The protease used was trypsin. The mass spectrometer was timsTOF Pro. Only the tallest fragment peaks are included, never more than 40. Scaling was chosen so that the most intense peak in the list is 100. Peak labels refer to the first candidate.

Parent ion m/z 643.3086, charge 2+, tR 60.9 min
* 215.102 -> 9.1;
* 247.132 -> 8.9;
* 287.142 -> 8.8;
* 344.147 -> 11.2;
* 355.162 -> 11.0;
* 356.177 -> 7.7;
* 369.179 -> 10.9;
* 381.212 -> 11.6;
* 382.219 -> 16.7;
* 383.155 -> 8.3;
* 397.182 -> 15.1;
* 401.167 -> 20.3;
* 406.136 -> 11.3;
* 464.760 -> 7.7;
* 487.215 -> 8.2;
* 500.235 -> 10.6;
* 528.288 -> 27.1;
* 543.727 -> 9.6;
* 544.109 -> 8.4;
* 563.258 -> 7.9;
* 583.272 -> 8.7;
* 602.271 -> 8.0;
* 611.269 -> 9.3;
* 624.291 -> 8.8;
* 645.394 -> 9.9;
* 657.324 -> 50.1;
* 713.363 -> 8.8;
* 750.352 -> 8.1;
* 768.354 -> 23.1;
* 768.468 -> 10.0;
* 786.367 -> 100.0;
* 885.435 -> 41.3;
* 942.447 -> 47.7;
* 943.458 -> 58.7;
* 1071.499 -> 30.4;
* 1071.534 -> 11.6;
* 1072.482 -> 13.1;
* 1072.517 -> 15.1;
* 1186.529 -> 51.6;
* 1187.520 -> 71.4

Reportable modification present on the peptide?
Negative.

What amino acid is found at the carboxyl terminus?
The residue is lysine (K).

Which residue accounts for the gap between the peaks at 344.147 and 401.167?
With a residue mass of 57.021, glycine (G) matches the gap of 57.020.

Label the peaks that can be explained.
y3 +FSK (381.212), y4 +F (528.288), y5 +E (657.324), y6 +E (786.367), y7 +V (885.435), y9 +EG (1071.499), y10 +D (1186.529), b2 +VD (215.102), b3 +E (344.147), b4 +G (401.167), b5 +V (500.235), y6-H2O (768.354), b4-H2O (383.155), b6-H2O (611.269)

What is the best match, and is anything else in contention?
VDEGVEEFFSK, probability 99%

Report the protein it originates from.
Capping protein, Arp2/3 and myosin-I linker protein 2 (CARMIL2, Q6F5E8), residues 1056 to 1066.